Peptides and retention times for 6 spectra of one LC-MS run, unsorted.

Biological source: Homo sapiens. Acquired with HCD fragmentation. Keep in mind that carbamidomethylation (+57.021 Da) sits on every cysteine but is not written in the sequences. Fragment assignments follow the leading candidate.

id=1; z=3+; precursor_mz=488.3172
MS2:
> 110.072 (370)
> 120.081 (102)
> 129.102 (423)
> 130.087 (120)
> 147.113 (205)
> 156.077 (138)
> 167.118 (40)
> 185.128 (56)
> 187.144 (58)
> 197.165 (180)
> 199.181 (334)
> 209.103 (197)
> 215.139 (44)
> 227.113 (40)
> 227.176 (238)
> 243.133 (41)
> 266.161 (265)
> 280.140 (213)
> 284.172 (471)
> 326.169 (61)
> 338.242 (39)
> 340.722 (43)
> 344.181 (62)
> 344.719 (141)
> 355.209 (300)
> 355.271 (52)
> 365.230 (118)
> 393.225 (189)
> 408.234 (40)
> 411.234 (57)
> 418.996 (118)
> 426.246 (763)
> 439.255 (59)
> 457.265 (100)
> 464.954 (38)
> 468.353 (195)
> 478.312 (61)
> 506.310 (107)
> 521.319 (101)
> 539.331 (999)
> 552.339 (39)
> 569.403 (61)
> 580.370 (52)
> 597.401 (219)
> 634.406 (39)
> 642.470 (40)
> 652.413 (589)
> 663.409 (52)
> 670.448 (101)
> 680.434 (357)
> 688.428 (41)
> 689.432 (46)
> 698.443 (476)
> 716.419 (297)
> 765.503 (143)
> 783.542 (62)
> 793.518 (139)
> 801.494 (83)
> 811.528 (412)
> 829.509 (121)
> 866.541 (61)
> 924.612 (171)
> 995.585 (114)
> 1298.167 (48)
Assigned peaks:
y1	147.113
y2	284.172
y3	355.209
y4	426.246
y5	539.331
y6	652.413
y7	765.503
y8	866.541
y9	995.585
b3	355.271
b4	468.353
b5	597.401
b6	698.443
b7	811.528
b8	924.612
y1-H2O	129.102
y1-NH3	130.087
y2-H2O	266.161
y4-H2O	408.234
b3-NH3	338.242
b5-NH3	580.370
b6-H2O	680.434
b6-H2O++	340.722
b7-H2O	793.518
a5	569.403
a6	670.448
internal LA	185.128
internal TL-CO	187.144
internal IL-CO	199.181
internal AH	209.103
internal TL	215.139
internal IL	227.176
internal LE	243.133
internal AAH	280.140
internal LET-H2O	326.169
internal LET	344.181
internal LAAH	393.225
internal LLET	457.265
Imm-H	110.072
Best match: KILLETLLLAAHK - almost certain
Eluted at 53.4 min

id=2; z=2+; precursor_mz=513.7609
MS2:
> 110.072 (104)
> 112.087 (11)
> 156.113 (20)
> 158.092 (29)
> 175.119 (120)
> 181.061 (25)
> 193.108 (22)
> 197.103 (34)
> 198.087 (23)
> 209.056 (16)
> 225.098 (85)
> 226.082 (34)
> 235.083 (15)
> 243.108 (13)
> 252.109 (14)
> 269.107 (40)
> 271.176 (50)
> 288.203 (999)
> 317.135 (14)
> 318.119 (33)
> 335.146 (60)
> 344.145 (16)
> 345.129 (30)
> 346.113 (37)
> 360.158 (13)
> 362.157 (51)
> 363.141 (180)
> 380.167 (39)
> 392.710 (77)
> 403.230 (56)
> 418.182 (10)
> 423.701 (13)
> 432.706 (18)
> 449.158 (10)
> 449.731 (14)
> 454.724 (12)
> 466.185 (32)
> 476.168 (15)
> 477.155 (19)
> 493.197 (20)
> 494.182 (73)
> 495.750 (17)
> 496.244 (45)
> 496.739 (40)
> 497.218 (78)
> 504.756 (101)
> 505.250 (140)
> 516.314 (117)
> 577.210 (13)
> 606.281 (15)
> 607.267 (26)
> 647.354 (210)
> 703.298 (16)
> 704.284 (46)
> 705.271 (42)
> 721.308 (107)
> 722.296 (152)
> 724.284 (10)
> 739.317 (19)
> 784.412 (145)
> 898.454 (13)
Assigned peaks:
y1	175.119
y2	288.203
y3	403.230
y4	516.314
y5	647.354
y6	784.412
y6++	392.710
y7	898.454
y7++	449.731
b2	243.108
b3	380.167
b6	739.317
y1-NH3	158.092
y2-NH3	271.176
b2-H2O	225.098
b2-NH3	226.082
b3-H2O	362.157
b3-NH3	363.141
b4-H2O	493.197
b4-NH3	494.182
b5-H2O	606.281
b5-NH3	607.267
b6-H2O	721.308
b6-NH3	722.296
p-H2O++	504.756
p-NH3++	505.250
internal NH	252.109
internal HM	269.107
internal MLD	360.158
internal HMLD	497.218
Imm-H	110.072
Imm-R-NH3	112.087
Best match: QNHMLDLR - almost certain
Eluted at 41.2 min

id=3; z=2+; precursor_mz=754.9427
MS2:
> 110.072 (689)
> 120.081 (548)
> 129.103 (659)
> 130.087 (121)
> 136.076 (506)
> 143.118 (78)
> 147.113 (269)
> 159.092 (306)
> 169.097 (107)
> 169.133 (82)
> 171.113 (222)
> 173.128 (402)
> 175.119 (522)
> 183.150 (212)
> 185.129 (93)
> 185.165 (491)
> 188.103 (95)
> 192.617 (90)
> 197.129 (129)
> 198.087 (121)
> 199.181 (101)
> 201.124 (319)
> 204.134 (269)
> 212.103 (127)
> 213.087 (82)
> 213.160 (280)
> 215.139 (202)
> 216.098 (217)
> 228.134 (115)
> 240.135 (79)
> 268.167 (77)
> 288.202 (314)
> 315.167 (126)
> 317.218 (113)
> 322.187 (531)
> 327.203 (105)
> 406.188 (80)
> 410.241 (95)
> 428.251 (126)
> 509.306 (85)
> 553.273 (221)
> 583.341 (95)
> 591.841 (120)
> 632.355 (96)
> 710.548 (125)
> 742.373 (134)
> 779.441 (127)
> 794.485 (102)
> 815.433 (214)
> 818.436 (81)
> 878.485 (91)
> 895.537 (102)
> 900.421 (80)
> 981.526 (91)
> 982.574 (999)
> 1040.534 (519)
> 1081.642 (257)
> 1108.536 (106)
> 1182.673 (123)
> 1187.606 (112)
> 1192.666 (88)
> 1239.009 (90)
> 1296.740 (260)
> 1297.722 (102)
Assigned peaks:
y1	147.113
y2	204.134
y3	317.218
y8	794.485
y9	895.537
y10	982.574
y11	1081.642
y12	1182.673
y12++	591.841
y13	1296.740
b2	213.160
b3	327.203
b4	428.251
b12	1192.666
y1-H2O	129.103
y1-NH3	130.087
y12-NH3++	583.341
b4-H2O	410.241
b5-H2O	509.306
a2	185.165
internal NTV	315.167
Imm-H	110.072
Best match: VLNTVSTGAHVLLGK - almost certain
Eluted at 60.7 min

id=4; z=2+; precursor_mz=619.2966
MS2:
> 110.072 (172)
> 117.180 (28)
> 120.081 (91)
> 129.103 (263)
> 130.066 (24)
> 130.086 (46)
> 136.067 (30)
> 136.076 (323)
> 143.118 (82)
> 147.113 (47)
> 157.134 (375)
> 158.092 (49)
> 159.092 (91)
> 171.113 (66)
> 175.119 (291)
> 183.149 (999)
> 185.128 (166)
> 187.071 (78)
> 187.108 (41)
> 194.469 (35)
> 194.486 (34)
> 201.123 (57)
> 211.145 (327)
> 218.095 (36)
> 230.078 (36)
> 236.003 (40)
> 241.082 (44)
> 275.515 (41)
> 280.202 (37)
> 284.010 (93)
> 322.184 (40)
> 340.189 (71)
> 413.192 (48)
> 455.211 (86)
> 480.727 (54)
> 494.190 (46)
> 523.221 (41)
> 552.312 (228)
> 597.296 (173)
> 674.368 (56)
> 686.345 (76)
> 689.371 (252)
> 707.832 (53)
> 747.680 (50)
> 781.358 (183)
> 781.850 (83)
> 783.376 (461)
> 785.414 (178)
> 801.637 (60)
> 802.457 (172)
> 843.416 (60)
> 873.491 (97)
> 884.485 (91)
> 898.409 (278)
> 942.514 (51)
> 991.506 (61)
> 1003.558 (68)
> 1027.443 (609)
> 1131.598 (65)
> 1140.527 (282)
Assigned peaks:
y1	175.119
y2	322.184
y5	597.296
y6	783.376
y7	898.409
y8	1027.443
y9	1140.527
b2	211.145
b3	340.189
b4	455.211
y1-NH3	158.092
a2	183.149
Imm-F	120.081
Imm-W	159.092
Best match: PIEDWSSTFR - almost certain
Eluted at 50.3 min

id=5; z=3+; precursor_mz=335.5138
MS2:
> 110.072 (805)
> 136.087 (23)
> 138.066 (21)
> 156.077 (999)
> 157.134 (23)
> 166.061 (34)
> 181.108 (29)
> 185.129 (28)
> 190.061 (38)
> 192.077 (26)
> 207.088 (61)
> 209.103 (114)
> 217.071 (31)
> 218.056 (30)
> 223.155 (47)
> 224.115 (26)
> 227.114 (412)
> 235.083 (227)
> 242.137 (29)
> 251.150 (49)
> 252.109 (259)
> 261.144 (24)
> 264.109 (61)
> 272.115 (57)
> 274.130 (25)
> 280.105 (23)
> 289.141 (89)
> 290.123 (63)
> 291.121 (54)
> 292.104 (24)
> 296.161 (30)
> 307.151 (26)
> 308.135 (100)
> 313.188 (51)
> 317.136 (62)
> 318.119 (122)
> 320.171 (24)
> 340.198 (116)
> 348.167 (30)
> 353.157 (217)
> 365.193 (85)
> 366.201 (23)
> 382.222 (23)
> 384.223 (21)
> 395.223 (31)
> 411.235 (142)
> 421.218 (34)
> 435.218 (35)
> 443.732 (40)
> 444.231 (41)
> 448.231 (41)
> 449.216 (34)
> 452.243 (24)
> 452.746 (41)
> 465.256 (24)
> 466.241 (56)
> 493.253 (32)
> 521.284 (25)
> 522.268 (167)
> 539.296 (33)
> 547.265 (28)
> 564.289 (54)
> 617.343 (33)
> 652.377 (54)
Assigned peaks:
y1	156.077
y2	227.114
y3	340.198
y4	411.235
y5	539.296
y6	652.377
y7++	395.223
y8++	452.243
b3	353.157
b4	466.241
y1-H2O	138.066
y2-H2O	209.103
y5-NH3	522.268
y8-NH3++	443.732
b4-H2O	448.231
b4-NH3	449.216
b5-NH3++	289.141
internal AL-CO	157.134
internal AL	185.129
internal HI-CO	223.155
internal NH-CO	224.115
internal HI	251.150
internal NH	252.109
internal IQA	313.188
internal NHI	365.193
internal QALA	384.223
internal NHIQ	493.253
Imm-H	110.072
y8-NH3++ iso1	444.231
Best match: TNHIQALAH - almost certain
Eluted at 29.1 min

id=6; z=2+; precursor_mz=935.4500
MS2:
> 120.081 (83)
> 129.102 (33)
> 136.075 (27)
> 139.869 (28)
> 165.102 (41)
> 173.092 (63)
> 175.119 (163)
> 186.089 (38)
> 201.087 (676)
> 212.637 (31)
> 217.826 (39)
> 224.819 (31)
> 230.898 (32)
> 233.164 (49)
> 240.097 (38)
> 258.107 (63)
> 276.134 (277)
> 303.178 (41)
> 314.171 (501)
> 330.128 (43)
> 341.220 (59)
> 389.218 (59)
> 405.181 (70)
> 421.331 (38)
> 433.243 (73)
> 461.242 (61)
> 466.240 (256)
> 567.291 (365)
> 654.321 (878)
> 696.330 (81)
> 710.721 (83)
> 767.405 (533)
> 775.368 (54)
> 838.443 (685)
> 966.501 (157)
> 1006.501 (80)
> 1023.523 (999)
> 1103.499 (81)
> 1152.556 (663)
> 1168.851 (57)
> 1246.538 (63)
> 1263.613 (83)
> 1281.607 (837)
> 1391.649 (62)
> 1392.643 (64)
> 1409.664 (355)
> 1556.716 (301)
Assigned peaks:
y1	175.119
y2	303.178
y3	466.240
y4	567.291
y5	654.321
y6	767.405
y7	838.443
y8	966.501
y9	1023.523
y10	1152.556
y11	1281.607
y12	1409.664
b2	201.087
b3	314.171
b4	461.242
b10	1103.499
y9-NH3	1006.501
y12-H2O	1391.649
y12-NH3	1392.643
y12-H2O++	696.330
a2	173.092
a4	433.243
internal GQ	186.089
internal QE-H2O	240.097
internal QE	258.107
internal FQ	276.134
internal IFQ	389.218
Imm-F	120.081
Imm-Y	136.075
Best match: AEIFQEEGQALSTYQR - almost certain
Eluted at 44.5 min